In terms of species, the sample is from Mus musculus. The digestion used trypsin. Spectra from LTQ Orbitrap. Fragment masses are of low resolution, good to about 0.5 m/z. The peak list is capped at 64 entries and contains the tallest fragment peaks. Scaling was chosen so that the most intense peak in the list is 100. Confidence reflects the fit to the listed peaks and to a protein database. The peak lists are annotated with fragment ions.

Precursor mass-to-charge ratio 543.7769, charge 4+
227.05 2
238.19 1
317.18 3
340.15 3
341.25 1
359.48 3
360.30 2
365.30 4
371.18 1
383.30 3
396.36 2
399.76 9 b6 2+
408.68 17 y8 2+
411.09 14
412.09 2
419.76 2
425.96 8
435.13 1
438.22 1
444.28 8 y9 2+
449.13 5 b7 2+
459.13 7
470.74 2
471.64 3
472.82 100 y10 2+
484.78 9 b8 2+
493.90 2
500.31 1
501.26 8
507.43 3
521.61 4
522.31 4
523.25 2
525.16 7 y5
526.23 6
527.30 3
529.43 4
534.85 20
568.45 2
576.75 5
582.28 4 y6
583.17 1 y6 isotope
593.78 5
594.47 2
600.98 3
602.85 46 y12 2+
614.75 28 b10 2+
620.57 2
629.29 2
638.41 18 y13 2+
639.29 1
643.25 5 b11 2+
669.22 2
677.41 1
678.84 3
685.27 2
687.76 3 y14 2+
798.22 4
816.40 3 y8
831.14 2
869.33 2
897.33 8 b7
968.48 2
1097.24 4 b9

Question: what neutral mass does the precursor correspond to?
Mass (neutral) 2171.078 Da, computed as (m/z − 1.00728) × 4.

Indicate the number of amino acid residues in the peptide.
Peptide length = 20 residues.

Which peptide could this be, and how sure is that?
  IK(+6)EEYEVAEMGAPHGSASVR(+6): near certain, 99%

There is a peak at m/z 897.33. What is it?
Ion: b7. m/z: 897.33. Corresponds to the first 7 residues (IKEEYEV), charge 1+.

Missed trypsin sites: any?
None were missed.

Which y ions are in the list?
y5, y6, y8, y9, y10, y12, y13 and y14.

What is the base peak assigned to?
m/z 472.82 is labelled y10 2+, which refers to the last 10 residues (GAPHGSASVR), charge 2+.